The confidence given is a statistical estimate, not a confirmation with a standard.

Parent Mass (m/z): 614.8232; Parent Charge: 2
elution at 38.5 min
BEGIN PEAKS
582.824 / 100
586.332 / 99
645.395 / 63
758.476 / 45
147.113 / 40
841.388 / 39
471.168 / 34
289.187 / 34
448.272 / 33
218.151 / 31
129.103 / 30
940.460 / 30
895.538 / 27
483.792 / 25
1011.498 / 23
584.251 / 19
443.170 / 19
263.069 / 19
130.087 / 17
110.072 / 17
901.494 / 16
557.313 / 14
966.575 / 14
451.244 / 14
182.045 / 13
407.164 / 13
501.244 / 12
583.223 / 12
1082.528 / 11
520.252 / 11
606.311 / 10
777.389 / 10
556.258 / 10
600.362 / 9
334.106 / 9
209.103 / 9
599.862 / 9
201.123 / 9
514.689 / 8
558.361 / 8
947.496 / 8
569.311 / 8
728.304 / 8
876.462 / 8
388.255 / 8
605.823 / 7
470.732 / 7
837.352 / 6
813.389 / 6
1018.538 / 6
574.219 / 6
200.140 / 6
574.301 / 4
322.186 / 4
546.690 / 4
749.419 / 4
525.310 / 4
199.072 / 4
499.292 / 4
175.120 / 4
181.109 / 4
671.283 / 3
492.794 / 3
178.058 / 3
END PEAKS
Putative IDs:
1. DM[Oxidation]AHISGLVAAK | 99%
PTMs: oxidation on M2 | Precursor mass error: +3.0 ppm | Share of listed intensity explained: 77% | Cleavages seen: 11 of 11 | Source protein: Serine hydroxymethyltransferase, mitochondrial (SHMT2, P34897) | Protein positions: 251-262 | Organism: Homo sapiens | Precursor neutral mass: 1227.632 Da | Residues the ladder does not order: none
Assignments:
BEGIN PEAKS
582.824 / 100 [prec-CH4SO++]
586.332 / 99 [none]
645.395 / 63 [y7+]
758.476 / 45 [y8+]
147.113 / 40 [y1+]
841.388 / 39 [b8+]
471.168 / 34 [b4+]
289.187 / 34 [y3+]
448.272 / 33 [y9++]
218.151 / 31 [y2+]
129.103 / 30 [y1-H2O+]
940.460 / 30 [b9+]
895.538 / 27 [y9+]
483.792 / 25 [y10++]
1011.498 / 23 [b10+]
584.251 / 19 [b5+]
443.170 / 19 [a4+]
263.069 / 19 [b2+]
130.087 / 17 [y1-NH3+]
110.072 / 17 [imm(H)]
901.494 / 16 [none]
557.313 / 14 [y11++]
966.575 / 14 [y10+]
451.244 / 14 [none]
182.045 / 13 [none]
407.164 / 13 [none]
501.244 / 12 [none]
583.223 / 12 [none]
1082.528 / 11 [b11+]
520.252 / 11 [b5-CH4SO+]
606.311 / 10 [prec-NH3++]
777.389 / 10 [b8-CH4SO+]
556.258 / 10 [a5+]
600.362 / 9 [none]
334.106 / 9 [b3+]
209.103 / 9 [internal AH]
599.862 / 9 [none]
201.123 / 9 [y2-NH3+]
514.689 / 8 [none]
558.361 / 8 [y6+]
947.496 / 8 [b10-CH4SO+]
569.311 / 8 [none]
728.304 / 8 [b7+]
876.462 / 8 [b9-CH4SO+]
388.255 / 8 [y4+]
605.823 / 7 [prec-H2O++]
470.732 / 7 [b9++]
837.352 / 6 [none]
813.389 / 6 [a8+]
1018.538 / 6 [b11-CH4SO+]
574.219 / 6 [none]
200.140 / 6 [y2-H2O+]
574.301 / 4 [none]
322.186 / 4 [internal AHI]
546.690 / 4 [none]
749.419 / 4 [none]
525.310 / 4 [y11-CH4SO++]
199.072 / 4 [b2-CH4SO+]
499.292 / 4 [none]
175.120 / 4 [none]
181.109 / 4 [internal AH-CO]
671.283 / 3 [b6+]
492.794 / 3 [none]
178.058 / 3 [none]
END PEAKS

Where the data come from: Source species: Homo sapiens. Fragmentation type: HCD.